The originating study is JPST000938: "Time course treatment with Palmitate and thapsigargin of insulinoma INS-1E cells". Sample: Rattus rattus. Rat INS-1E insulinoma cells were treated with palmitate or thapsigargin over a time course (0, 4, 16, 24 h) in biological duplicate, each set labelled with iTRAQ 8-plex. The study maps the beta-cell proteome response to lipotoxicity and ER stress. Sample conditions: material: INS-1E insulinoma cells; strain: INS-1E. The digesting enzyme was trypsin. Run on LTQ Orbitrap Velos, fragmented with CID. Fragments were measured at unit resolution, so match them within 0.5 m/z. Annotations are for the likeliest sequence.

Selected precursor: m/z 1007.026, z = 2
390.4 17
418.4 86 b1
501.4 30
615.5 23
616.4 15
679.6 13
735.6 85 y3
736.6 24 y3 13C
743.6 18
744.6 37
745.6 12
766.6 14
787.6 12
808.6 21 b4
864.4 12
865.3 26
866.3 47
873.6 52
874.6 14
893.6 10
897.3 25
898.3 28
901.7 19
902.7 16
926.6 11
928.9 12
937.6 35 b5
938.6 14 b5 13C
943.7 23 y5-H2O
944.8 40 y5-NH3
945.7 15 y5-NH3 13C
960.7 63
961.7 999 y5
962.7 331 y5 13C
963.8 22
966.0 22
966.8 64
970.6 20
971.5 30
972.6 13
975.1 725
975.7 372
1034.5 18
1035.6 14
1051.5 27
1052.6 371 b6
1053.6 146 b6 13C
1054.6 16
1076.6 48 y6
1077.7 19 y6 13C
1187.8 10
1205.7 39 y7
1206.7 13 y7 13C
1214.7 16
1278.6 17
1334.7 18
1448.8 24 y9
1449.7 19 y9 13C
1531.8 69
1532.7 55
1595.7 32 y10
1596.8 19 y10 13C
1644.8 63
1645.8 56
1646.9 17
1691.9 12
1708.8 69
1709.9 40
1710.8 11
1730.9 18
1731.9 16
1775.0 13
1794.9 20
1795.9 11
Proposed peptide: [iTRAQ8plex]-IM[Oxidation]NEEDPEK[iTRAQ8plex]QR (confidence 99%)
Modifications: an iTRAQ 8-plex tag on the N-terminus, oxidation on M2 and an iTRAQ 8-plex tag on K9
Formula: C70[13C]14H141N23[15N]2O29S
Intensity explained: 50%
Bonds covered: 6 of 10
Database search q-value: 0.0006
Measured neutral mass: 2012.037 Da
Order taken from the database: N3-E4, P7-E8, K9-R11